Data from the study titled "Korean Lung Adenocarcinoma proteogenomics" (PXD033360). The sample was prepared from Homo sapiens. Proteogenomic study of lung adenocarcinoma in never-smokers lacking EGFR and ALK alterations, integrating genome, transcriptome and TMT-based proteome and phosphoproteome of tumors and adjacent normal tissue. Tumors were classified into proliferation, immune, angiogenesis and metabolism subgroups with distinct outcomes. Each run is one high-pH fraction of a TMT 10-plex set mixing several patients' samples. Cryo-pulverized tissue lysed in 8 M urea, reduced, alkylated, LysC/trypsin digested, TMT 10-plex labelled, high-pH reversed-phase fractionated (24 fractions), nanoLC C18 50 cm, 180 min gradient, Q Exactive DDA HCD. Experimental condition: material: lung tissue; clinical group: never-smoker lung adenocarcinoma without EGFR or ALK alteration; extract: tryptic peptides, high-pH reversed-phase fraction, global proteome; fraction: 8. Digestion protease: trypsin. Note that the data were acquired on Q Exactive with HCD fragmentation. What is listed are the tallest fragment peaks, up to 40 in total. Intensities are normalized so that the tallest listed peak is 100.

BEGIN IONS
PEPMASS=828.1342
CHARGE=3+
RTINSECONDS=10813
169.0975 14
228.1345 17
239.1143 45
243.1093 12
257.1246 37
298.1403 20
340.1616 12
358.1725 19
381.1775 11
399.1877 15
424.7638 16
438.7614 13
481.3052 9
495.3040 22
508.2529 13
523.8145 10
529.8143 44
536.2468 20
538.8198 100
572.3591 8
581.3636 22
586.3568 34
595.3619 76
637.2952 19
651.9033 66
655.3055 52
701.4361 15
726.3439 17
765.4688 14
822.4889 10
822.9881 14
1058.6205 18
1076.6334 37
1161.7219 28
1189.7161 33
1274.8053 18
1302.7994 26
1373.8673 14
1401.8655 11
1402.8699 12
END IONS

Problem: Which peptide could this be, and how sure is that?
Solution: [TMT6plex]-RLETFLSLLVQNLAPAETHT
Conf.: secure, 99%

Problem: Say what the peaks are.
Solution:
- internal-AP, 169.10
- internal-VQ, 228.13
- y2-H2O, 239.11
- internal-QN, 243.11
- y2, 257.12
- internal-PAE, 298.14
- y3-H2O, 340.16
- y3, 358.17
- internal-PAET, 399.19
- b5^2+, 438.76
- b6^2+, 495.30
- b7-H2O^2+, 529.81
- internal-PAETH, 536.25
- b7^2+, 538.82
- b8-H2O^2+, 586.36
- b8^2+, 595.36
- y6-H2O, 637.30
- b9^2+, 651.90
- y6, 655.31
- b10^2+, 701.44
- y7, 726.34
- b11^2+, 765.47
- b12^2+, 822.49
- b12^2+ isotope, 822.99
- b7-H2O, 1058.62
- b7, 1076.63
- a8, 1161.72
- b8, 1189.72
- a9, 1274.81
- b9, 1302.80
- a10, 1373.87
- b10, 1401.87
- b10 isotope, 1402.87

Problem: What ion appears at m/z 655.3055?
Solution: The peak at m/z 655.3055 is y6: the last 6 residues (PAETHT), charge 1+.

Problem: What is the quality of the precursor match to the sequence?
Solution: Calculated m/z: 828.1337; error: +0.5 ppm.